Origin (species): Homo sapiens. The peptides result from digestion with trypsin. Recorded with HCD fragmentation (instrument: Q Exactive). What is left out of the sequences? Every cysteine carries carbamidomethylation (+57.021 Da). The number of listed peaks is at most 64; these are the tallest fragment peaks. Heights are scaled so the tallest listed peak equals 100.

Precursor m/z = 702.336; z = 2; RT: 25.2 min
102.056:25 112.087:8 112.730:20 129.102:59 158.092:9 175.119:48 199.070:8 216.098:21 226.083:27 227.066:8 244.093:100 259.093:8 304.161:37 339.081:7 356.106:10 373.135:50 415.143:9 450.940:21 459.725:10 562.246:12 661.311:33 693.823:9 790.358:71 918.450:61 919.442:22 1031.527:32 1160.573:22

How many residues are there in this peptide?
A total of 11 residues.

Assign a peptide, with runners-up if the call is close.
NEELKEVEEER 0.99

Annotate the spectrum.
175.119 y1 +R | 304.161 y2 +E | 562.246 y4 +EE | 661.311 y5 +V | 790.358 y6 +E | 918.450 y7 +K | 459.725 y7²⁺ | 1031.527 y8 +L | 1160.573 y9 +E | 244.093 b2 +NE | 373.135 b3 +E | 158.092 y1-NH3 | 226.083 b2-H2O | 227.066 b2-NH3 | 356.106 b3-NH3 | 216.098 a2 | 693.823 precursor-NH3²⁺ | 259.093 internal EE | 102.056 Imm-E | 112.087 Imm-R-NH3

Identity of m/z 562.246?
The peak at m/z 562.246 is y4: the last 4 residues (EEER), charge 1+.

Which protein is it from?
DNA repair protein RAD50 (RAD50, Q92878), residues 1028 to 1038.

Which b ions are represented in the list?
b2 and b3.

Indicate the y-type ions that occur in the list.
y1, y2, y4, y5, y6, y7, y8 and y9.